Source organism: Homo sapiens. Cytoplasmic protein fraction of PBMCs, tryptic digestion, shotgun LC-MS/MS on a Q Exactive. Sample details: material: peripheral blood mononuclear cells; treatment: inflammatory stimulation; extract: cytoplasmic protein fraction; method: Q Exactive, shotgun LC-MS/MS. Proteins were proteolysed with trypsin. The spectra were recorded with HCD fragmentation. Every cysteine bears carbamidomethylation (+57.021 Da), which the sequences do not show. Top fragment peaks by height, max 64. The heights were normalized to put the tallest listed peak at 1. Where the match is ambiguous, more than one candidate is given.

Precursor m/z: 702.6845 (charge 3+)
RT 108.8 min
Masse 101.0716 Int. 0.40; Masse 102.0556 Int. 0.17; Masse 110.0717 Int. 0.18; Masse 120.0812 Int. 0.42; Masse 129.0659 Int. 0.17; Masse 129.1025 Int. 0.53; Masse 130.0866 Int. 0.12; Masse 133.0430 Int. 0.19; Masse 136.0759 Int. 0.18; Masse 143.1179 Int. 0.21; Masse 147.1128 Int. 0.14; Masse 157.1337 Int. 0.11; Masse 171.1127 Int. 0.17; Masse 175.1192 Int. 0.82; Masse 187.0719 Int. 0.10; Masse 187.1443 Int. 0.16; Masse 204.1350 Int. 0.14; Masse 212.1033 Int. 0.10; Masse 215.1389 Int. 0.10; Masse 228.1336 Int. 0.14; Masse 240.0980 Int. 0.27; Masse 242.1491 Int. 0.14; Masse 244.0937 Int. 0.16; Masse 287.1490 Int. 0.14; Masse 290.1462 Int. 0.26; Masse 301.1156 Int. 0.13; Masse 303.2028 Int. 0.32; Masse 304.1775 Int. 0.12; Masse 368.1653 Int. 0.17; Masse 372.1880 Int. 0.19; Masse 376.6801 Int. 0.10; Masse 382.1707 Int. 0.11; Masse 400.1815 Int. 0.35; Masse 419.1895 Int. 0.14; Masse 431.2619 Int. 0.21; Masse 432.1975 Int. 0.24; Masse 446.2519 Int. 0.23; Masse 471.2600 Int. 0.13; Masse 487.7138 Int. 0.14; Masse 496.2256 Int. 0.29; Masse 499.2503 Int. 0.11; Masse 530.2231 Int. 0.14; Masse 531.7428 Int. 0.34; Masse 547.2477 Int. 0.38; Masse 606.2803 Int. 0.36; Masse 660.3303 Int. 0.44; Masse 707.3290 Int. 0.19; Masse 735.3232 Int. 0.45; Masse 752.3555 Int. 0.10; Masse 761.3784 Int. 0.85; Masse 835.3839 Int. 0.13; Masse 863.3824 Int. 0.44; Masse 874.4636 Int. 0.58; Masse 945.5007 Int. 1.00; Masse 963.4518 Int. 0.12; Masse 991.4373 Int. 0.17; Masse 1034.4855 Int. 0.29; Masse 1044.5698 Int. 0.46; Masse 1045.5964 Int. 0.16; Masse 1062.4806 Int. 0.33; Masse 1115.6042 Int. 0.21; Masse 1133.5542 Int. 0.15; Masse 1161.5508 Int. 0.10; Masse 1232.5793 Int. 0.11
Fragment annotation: 101.0716: Imm-Q | 102.0556: Imm-E | 120.0812: Imm-F | 133.0430: Imm-C(cam) | 143.1179: internal-AV-CO | 171.1127: internal-AV | 175.1192: y1 | 187.1443: internal-LT-CO | 215.1389: internal-LT | 242.1491: internal-LQ | 287.1490: b2-NH3 | 290.1462: y2 | 304.1775: b2 | 368.1653: b6 2+ | 372.1880: y6-H2O 2+ | 419.1895: y3 | 432.1975: b7 2+ | 446.2519: b4 | 487.7138: b8-NH3 2+ | 496.2256: b8 2+ | 530.2231: y4-NH3 | 531.7428: b9 2+ | 547.2477: y4 | 606.2803: b5 | 660.3303: y5 | 707.3290: a6 | 735.3232: b6 | 761.3784: y6 | 835.3839: a7 | 863.3824: b7 | 874.4636: y7 | 945.5007: y8 | 963.4518: a8 | 991.4373: b8 | 1034.4855: a9 | 1044.5698: y9 | 1062.4806: b9 | 1115.6042: y10 | 1133.5542: a10 | 1161.5508: b10 | 1232.5793: b11
Putative peptide: FRAACEQQAVALTLQEDR - 0.99
Modifications: only the fixed ones
Theoretical neutral mass: 2105.0324 Da
Precursor mass error: -0.3 ppm
Backbone bonds with an ion: 15 of 17
Species: Homo sapiens